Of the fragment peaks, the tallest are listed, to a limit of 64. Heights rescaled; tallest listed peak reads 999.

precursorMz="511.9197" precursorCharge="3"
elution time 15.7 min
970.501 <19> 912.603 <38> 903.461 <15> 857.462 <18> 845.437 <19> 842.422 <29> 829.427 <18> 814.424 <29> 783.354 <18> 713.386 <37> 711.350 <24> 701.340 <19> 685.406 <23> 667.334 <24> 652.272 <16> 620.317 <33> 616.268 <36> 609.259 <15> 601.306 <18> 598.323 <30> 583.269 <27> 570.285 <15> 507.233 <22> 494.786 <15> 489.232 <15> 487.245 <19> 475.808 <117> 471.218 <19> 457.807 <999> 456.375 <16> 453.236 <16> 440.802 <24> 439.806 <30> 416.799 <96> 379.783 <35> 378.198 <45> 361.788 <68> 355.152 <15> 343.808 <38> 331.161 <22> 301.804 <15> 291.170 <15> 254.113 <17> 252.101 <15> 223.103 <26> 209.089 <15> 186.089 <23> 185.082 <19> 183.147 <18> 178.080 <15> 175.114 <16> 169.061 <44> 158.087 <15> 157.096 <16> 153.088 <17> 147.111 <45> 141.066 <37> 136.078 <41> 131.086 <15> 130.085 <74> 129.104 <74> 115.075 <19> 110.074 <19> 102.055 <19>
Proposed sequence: ANEESNRIIESGSK - 0.90
Molecular formula: C61H104N20O26
Explained intensity: 13%
Bond coverage: 6 of 13
Source protein: ATP synthase subunit b (atpF, Q79VG9)
Observed mass: 1532.737 Da
Fragment assignments:
102.055	imm E
130.085	y1-NH3
147.111	y1
169.061	b2-NH3
186.089	b2
291.170	y3
378.198	y4
489.232	y5-H2O
507.233	y5
601.306	y11-H2O²⁺
620.317	y6

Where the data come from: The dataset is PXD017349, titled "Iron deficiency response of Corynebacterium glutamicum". Species: Corynebacterium glutamicum ATCC 13032. Experimental condition: strain: ATCC 13032; genotype: wild type; material: cells; medium: glucose minimal medium; time: late exponential phase; treatment: regular iron; dose: 36 µM iron. The proteins were cleaved with trypsin. MS/MS acquired on TripleTOF 6600.